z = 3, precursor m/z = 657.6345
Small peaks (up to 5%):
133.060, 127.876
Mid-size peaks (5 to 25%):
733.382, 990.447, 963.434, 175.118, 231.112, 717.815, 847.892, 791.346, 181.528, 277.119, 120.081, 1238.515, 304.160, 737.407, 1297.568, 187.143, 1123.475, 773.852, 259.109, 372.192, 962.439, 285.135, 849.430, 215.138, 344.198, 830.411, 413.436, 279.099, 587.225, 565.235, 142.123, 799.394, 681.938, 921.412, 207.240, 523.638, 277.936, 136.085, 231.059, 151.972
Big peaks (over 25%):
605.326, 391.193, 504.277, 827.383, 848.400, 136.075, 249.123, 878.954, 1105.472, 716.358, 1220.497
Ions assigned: {"y1": 175.118, "y2": 304.160, "y3": 391.193, "y4": 504.277, "y5": 605.326, "y6": 733.382, "y7": 848.400, "y8": 963.434, "y11": 1297.568, "y12++": 717.815, "y13++": 791.346, "y14++": 847.892, "y15++": 921.412, "b2": 277.119, "b9": 1123.475, "b10": 1238.515, "y6-NH3": 716.358, "y7-H2O": 830.411, "b2-H2O": 259.109, "b3-H2O": 372.192, "b7-H2O": 827.383, "b8-H2O": 990.447, "b9-H2O": 1105.472, "b10-H2O": 1220.497, "a2": 249.123, "internal TI-CO": 187.143, "internal TI": 215.138, "internal DD": 231.059, "internal YD": 279.099, "internal FH": 285.135, "imm. F": 120.081, "imm. Y": 136.075}
Sequences that fit:
- EFIFHGNYDDQTISER | 0.99
Modified residues: none
Molecular formula: C87H123N23O30
Theoretical neutral mass: 1969.8806 Da
Error: +0.5 ppm
Explained intensity: 81%
Backbone bonds with an ion: 13 of 15
Residues the ladder does not order: G6-Y8

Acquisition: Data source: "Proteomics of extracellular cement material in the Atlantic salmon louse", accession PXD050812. The specimen is from Lepeophtheirus salmonis. Sample conditions: material: cement (egg string material); time: adult female; extract: SDS-PAGE gel band at 100 kDa. Proteins were cut into peptides with trypsin. Peptides were fragmented with HCD and the spectra were recorded on Orbitrap Eclipse.